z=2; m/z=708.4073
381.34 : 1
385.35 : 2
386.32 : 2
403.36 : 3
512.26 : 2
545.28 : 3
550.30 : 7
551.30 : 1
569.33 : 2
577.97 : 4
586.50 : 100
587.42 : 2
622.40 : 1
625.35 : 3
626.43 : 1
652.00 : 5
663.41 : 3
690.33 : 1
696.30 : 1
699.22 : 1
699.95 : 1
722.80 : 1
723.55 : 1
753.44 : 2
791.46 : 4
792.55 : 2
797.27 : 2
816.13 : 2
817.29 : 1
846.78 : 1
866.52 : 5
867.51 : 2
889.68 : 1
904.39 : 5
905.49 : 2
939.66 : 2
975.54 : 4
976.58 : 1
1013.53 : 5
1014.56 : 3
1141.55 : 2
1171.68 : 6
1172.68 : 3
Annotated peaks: 403.36 y3 | 550.30 y4 | 663.41 y5 | 791.46 y6 | 904.39 y7 | 975.54 y8 | 1171.68 y10 | 586.50 y10^2 | 652.00 y11^2 | 625.35 b6 | 866.52 b8 | 1013.53 b9 | 551.30 y4 M+1 | 626.43 b6 M+1 | 792.55 y6 M+1 | 867.51 b8 M+1 | 905.49 y7 M+1 | 976.58 y8 M+1 | 1014.56 b9 M+1 | 1172.68 y10 M+1
Candidate: LMPVAIQLFQQK (0.99)
Monoisotopic mass: 1414.8006 Da; Share of listed intensity explained: 81%; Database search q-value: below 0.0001; Observed mass: 1414.800 Da

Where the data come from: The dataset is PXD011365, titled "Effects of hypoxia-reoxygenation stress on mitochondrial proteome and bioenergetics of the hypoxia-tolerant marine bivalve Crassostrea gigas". The sample material stems from Magallana gigas. Experimental condition: material: gill mitochondria; extract: phosphoprotein-enriched mitochondrial proteins. The protein sample was treated with trypsin for digestion. Fragments were measured at unit resolution, so match them within 0.5 m/z.